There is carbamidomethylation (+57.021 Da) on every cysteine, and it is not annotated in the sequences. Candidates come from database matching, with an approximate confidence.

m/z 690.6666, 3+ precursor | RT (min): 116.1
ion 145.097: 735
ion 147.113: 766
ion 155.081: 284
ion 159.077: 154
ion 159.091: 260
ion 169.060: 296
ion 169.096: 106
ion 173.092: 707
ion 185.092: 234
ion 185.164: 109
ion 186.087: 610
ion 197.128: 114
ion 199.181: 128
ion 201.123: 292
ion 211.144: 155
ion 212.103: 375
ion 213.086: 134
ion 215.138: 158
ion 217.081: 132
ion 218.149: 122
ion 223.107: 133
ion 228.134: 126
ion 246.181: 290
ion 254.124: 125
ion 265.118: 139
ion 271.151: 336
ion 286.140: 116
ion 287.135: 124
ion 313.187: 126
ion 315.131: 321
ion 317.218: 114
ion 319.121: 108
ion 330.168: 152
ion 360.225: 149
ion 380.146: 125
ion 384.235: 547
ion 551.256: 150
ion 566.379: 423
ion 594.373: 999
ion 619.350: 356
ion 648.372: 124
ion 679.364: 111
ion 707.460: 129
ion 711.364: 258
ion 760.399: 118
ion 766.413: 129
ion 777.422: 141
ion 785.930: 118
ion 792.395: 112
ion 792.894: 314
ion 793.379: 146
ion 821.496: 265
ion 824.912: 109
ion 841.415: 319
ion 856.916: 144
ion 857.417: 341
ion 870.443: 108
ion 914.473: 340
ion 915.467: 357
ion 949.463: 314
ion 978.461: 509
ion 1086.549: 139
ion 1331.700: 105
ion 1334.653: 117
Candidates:
  ATGQEYSELLHEFM[+15.9949]TAVK (90%)
Mods: oxidation on M14
Elemental formula: C91H140N22O31S
Theoretical neutral mass: 2068.9776 Da
Mass error: +0.2 ppm
Cleavages seen: 8 of 17
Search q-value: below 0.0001
Protein's organism: Glycine max
Measured neutral mass: 2068.978 Da
Ions assigned: 147.113 -> y1, 246.181 -> y2, 317.218 -> y3, 841.415 -> y7, 978.461 -> y8, 792.395 -> y13++, 856.916 -> y14++, 949.463 -> y16++, 173.092 -> b2, 201.123 -> y4-NH3++, 648.372 -> y6-CH4SO, 914.473 -> y8-CH4SO, 760.399 -> y13-CH4SO++, 824.912 -> y14-CH4SO++, 155.081 -> b2-H2O, 212.103 -> b3-H2O, 145.097 -> a2, 287.135 -> TGQ internal, 315.131 -> GQE internal, 330.168 -> SEL internal, 380.146 -> EYS internal

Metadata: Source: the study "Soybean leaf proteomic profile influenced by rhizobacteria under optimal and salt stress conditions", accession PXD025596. The sample analysed here came from Glycine max. Recorded for this sample: material: leaf; setting: growth chamber, vermiculite; time: 28 days after planting. enzyme=trypsin. Instrument | Q Exactive HF.